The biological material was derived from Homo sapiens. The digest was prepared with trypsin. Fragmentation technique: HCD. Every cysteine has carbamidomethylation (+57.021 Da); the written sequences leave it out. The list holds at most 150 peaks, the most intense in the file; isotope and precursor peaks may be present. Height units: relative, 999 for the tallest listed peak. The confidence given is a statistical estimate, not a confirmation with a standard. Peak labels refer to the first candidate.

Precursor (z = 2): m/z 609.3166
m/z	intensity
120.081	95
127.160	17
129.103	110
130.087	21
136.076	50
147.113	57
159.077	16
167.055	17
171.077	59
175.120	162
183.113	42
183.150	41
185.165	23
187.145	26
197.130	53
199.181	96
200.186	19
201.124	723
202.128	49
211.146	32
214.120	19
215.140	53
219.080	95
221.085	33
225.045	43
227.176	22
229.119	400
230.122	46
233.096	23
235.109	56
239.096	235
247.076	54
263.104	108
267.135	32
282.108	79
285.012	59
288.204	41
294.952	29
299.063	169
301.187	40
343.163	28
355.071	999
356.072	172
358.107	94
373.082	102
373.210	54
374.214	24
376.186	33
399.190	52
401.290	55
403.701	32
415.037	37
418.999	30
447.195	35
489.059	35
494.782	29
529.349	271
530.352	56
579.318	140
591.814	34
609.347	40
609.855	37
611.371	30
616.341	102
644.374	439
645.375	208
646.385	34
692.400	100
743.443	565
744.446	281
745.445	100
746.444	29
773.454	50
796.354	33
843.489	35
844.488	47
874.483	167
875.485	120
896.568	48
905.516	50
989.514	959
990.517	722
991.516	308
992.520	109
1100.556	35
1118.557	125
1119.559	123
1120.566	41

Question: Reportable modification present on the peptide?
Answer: Yes. On the peptide: deamidation on N3.

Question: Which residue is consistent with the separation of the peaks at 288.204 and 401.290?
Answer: Between the peaks lies a gap of 113.086, matching leucine or isoleucine (L/I), for which the residue mass is 113.084.

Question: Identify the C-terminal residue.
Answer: The residue is arginine (R).

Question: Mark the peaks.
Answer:
y1: 175.12
y2: 288.20
y3: 401.29
y4: 529.35
y5: 644.37
y6: 743.44
y7: 874.48
y8: 989.51
y9: 1118.56
b2: 229.12
y9-H2O: 1100.56
a2: 201.12
internal LL-CO: 199.18
internal N[+0.9840]M-CO: 219.08
internal LL: 227.18
internal N[+0.9840]M: 247.08
internal VDQ: 343.16
internal LL-CO M+1: 200.19
a2 M+1: 202.13
b2 M+1: 230.12
y4 M+1: 530.35
y5 M+1: 645.38
y6 M+1: 744.45
y6 M+2: 745.45
y6 M+3: 746.44
y7 M+1: 875.49
y8 M+1: 990.52
y8 M+2: 991.52
y8 M+3: 992.52
y9 M+1: 1119.56
y9 M+2: 1120.57

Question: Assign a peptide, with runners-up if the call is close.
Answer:
#1 VEN[+0.9840]MVDQLLR (high)

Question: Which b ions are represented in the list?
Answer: b2.

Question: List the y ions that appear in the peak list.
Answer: y1, y2, y3, y4, y5, y6, y7, y8 and y9.